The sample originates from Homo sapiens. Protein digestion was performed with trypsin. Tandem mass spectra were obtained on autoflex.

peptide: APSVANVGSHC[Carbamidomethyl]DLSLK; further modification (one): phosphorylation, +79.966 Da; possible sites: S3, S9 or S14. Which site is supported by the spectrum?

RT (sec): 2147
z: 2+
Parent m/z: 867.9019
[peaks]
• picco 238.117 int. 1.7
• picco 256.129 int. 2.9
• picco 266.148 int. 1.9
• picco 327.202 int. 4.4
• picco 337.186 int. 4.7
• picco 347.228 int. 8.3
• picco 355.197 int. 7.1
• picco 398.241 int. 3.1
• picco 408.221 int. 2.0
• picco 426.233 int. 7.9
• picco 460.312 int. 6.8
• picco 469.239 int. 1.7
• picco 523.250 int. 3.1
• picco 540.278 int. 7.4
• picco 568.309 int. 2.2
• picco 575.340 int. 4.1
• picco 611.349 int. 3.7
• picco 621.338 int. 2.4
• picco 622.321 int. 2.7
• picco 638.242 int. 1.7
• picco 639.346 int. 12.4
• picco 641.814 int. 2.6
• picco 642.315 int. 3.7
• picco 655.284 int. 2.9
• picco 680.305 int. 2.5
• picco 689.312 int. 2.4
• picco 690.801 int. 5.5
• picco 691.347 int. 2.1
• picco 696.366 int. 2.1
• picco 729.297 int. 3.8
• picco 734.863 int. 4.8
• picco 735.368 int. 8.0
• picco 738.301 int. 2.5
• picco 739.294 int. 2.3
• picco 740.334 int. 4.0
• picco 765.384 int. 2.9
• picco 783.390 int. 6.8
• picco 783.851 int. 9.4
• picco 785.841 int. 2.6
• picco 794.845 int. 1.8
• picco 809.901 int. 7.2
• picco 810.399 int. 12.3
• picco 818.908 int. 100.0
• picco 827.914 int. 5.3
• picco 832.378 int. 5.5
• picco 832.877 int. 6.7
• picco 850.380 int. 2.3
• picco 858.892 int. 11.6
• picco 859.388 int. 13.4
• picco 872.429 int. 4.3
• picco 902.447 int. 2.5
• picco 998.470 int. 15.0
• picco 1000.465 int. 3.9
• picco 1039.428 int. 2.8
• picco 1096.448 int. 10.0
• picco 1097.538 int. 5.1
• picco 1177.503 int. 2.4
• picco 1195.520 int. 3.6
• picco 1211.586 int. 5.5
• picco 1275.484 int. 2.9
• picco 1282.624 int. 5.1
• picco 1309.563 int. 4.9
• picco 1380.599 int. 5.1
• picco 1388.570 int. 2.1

The site turns out to be S9: APSVANVGS[Phospho]HC[Carbamidomethyl]DLSLK. Compatible with y3 at 347.228, y4 at 460.312 and y6 at 735.368: S9. Not compatible: S14. S9 fits b5 at 426.233, b7 at 639.346 and y9 at 1096.448; the alternative, S3, fails to.

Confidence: confident, 99%
Labelled peaks: [(347.228, "y3"), (460.312, "y4"), (575.340, "y5"), (735.368, "y6"), (872.429, "y7"), (1039.428, "y8"), (1096.448, "y9"), (1195.520, "y10"), (1309.563, "y11"), (655.284, "y11++"), (1380.599, "y12"), (690.801, "y12++"), (740.334, "y13++"), (783.851, "y14++"), (832.378, "y15++"), (256.129, "b3"), (355.197, "b4"), (426.233, "b5"), (540.278, "b6"), (639.346, "b7"), (696.366, "b8"), (1275.484, "b12"), (638.242, "b12++"), (1388.570, "b13"), (738.301, "b14++"), (794.845, "b15++"), (998.470, "y9-H3PO4"), (1097.538, "y10-H3PO4"), (1211.586, "y11-H3PO4"), (1282.624, "y12-H3PO4"), (641.814, "y12-H3PO4++"), (691.347, "y13-H3PO4++"), (734.863, "y14-H3PO4++"), (783.390, "y15-H3PO4++"), (238.117, "b3-H2O"), (337.186, "b4-H2O"), (408.221, "b5-H2O"), (523.250, "b6-NH3"), (621.338, "b7-H2O"), (622.321, "b7-NH3"), (765.384, "b9-H3PO4"), (902.447, "b10-H3PO4"), (1177.503, "b12-H3PO4"), (689.312, "b14-H3PO4++"), (729.297, "b14-H2O++"), (785.841, "b15-H2O++"), (327.202, "a4"), (398.241, "a5"), (611.349, "a7"), (818.908, "precursor-H3PO4++"), (858.892, "precursor-H2O++"), (859.388, "precursor-NH3++"), (469.239, "internal PSVAN"), (568.309, "internal PSVANV"), (642.315, "y12-H3PO4++ iso1"), (832.877, "y15++ iso1")]